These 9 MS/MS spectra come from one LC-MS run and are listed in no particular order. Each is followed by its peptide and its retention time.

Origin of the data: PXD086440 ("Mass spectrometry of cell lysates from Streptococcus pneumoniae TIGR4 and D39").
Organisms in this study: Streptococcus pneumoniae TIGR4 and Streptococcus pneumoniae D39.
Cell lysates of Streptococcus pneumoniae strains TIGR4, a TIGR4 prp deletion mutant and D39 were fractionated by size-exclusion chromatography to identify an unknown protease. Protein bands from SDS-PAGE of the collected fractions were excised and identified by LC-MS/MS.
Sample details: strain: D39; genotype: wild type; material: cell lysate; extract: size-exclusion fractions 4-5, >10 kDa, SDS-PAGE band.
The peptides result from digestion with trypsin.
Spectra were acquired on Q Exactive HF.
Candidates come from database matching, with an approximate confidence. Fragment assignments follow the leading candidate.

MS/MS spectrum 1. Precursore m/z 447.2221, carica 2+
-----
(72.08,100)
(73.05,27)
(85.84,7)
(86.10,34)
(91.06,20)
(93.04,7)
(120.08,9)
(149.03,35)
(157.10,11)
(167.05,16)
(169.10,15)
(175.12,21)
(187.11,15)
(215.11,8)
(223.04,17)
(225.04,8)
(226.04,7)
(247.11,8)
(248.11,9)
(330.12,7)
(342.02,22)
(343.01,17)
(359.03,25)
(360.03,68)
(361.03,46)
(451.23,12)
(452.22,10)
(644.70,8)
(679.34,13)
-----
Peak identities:
175.12	y1
451.23	y3
679.34	y5
215.11	b2
330.12	b3
187.11	a2
72.08	V immonium
86.10	L/I immonium
120.08	F immonium
Candidate peptides:
1. VDDIFER, probability 0.95
RT: 53.7 min

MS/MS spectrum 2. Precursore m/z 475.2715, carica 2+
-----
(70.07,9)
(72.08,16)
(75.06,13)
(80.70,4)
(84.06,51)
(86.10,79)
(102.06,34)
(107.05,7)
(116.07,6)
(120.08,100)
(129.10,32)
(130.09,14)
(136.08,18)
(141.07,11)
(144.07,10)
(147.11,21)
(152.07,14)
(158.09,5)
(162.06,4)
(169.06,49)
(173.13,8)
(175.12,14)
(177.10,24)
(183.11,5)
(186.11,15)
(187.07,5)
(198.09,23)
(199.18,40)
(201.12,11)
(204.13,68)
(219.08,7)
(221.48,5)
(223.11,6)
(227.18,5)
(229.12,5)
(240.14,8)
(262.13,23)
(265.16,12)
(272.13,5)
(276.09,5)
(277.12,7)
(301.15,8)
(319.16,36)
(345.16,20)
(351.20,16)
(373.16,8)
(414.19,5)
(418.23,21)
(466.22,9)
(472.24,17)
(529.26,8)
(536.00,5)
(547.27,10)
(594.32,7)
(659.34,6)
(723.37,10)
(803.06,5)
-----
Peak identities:
147.11	y1
204.13	y2
351.20	y3
466.22	y4
594.32	y5
723.37	y6
227.18	b2
129.10	y1-18
130.09	y1-17
199.18	a2
86.10	L/I immonium
102.06	E immonium
120.08	F immonium
Candidate peptides:
1. LIEKDFGK, probability 0.99
RT: 42.4 min

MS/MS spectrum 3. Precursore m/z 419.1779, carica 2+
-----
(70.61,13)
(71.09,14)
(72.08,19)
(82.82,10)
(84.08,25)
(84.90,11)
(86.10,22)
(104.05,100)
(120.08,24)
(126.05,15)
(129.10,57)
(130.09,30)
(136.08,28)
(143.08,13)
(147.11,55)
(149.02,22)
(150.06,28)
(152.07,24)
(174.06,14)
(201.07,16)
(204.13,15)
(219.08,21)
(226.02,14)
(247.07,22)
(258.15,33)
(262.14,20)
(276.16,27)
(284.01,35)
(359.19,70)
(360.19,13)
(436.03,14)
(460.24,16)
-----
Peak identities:
147.11	y1
262.14	y2
359.19	y3
460.24	y4
247.07	b2
129.10	y1-18
130.09	y1-17
219.08	a2
84.08	K-17 immonium
104.05	M immonium
Candidate peptides:
1. MDMTPDK, probability 0.99
RT: 25.1 min

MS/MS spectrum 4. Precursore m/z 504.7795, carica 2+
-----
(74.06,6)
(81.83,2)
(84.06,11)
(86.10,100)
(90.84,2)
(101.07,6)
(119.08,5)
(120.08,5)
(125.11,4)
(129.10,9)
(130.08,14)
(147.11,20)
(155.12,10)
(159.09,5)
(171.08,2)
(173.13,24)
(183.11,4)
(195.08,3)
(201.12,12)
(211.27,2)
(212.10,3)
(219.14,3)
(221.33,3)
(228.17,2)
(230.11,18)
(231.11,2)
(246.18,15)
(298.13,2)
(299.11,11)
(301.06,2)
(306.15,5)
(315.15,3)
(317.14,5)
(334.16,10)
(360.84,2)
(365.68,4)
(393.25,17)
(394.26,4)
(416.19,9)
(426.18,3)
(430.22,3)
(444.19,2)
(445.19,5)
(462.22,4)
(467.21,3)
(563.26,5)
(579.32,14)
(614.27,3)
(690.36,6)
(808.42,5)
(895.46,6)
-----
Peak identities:
147.11	y1
246.18	y2
393.25	y3
579.32	y4
808.42	y6
895.46	y7
201.12	b2
430.22	b4
129.10	y1-18
228.17	y2-18
690.36	y5-17
183.11	b2-18
173.13	a2
212.10	internal TQ-18
230.11	internal TQ
315.15	internal QW
317.14	internal STQ
563.26	internal TQWF
86.10	L/I immonium
101.07	Q immonium
120.08	F immonium
159.09	W immonium
Candidate peptides:
1. LSTQWFVK, probability 0.99
RT: 65.0 min

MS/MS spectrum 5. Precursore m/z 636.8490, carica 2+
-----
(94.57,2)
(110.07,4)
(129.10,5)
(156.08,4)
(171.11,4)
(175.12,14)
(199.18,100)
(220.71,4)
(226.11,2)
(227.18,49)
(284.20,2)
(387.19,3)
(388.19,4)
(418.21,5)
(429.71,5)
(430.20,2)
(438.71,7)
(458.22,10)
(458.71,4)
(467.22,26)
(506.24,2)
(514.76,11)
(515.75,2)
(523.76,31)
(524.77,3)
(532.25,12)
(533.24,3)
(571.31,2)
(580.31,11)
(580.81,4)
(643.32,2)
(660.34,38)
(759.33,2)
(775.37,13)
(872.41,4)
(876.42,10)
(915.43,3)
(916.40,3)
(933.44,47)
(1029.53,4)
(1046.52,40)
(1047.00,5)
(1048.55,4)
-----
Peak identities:
175.12	y1
418.21	y3
532.25	y4
660.34	y5
775.37	y6
388.19	y6^2+
876.42	y7
438.71	y7^2+
933.44	y8
467.22	y8^2+
1046.52	y9
523.76	y9^2+
580.31	y10^2+
227.18	b2
643.32	y5-17
429.71	y7-18^2+
430.20	y7-17^2+
915.43	y8-18
916.40	y8-17
458.22	y8-18^2+
458.71	y8-17^2+
514.76	y9-18^2+
571.31	y10-18^2+
199.18	a2
171.11	internal LG
284.20	internal ILG
387.19	internal LGTD
Candidate peptides:
1. IILGTDKNNER, probability 0.99
RT: 39.7 min

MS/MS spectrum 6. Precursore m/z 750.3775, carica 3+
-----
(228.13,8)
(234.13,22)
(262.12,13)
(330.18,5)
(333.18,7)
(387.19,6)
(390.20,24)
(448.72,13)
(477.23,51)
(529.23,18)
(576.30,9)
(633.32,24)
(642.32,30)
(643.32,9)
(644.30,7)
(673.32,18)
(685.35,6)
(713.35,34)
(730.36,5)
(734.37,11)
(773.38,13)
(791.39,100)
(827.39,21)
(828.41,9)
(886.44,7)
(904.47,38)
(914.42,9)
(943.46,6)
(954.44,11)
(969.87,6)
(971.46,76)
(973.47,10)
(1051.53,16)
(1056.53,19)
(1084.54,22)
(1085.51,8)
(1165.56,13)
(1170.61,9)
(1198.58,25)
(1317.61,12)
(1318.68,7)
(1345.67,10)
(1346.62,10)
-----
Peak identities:
333.18	y3
390.20	y4
477.23	y5
576.30	y6
633.32	y7
734.37	y8
791.39	y9
904.47	y10
1051.53	y11
1165.56	y12
529.23	b4
642.32	b5
713.35	b6
827.39	b7
914.42	b8
971.46	b9
1084.54	b10
1198.58	b11
1345.67	b12
673.32	b12^2+
773.38	y9-18
1318.68	y14-17
448.72	b8-18^2+
954.44	b9-17
828.41	b16-18^2+
886.44	a8
943.46	a9
228.13	internal IN
262.12	internal NF
Candidate peptides:
1. RNEELANSGINFIGTGVSGGEK, probability 0.99
RT: 66.4 min

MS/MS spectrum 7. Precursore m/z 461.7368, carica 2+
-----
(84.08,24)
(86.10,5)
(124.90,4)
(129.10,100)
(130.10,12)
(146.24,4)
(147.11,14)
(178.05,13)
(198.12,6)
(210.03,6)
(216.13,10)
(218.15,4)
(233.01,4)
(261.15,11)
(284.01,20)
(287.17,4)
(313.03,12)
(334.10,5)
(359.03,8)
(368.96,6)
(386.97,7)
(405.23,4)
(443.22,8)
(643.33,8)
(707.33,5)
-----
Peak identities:
147.11	y1
261.15	y2
707.33	y6
216.13	b2
287.17	b3
129.10	y1-18
198.12	b2-18
84.08	K-17 immonium
86.10	L/I immonium
Candidate peptides:
1. SKADM(ox)LNK, probability 0.98
RT: 14.3 min

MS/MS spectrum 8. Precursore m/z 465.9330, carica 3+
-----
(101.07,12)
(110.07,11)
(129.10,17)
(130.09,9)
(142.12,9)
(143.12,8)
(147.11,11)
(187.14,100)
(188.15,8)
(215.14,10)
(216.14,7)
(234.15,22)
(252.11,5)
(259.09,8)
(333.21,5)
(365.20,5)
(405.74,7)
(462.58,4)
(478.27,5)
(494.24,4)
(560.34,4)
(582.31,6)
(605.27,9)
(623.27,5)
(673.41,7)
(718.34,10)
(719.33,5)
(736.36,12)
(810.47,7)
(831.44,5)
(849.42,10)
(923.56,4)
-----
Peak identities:
147.11	y1
234.15	y2
333.21	y3
673.41	y6
810.47	y7
405.74	y7^2+
923.56	y8
215.14	b2
129.10	y1-18
130.09	y1-17
216.14	y2-18
187.14	a2
252.11	internal HN
259.09	internal EE
110.07	H immonium
188.15	a2 iso1
Candidate peptides:
1. TIEELHNLLVSK, probability 0.99
RT: 67.9 min

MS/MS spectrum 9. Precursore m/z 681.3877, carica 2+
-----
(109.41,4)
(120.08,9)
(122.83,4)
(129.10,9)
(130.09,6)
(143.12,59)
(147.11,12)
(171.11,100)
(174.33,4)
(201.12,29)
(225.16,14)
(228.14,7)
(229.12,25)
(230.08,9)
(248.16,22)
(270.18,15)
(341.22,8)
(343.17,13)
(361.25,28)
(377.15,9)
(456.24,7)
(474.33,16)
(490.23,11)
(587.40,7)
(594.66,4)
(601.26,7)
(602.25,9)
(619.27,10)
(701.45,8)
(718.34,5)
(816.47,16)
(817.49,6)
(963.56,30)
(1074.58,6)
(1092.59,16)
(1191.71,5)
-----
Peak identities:
147.11	y1
248.16	y2
361.25	y3
474.33	y4
587.40	y5
701.45	y6
816.47	y7
963.56	y8
1092.59	y9
171.11	b2
270.18	b3
129.10	y1-18
130.09	y1-17
1074.58	y9-18
143.12	a2
201.12	internal VE-28
228.14	internal NL
229.12	internal VE
230.08	internal DN
341.22	internal NLI
377.15	internal FDN
490.23	internal FDNL
120.08	F immonium
Candidate peptides:
1. VAVEFDNLILTK, probability 0.99
RT: 75.5 min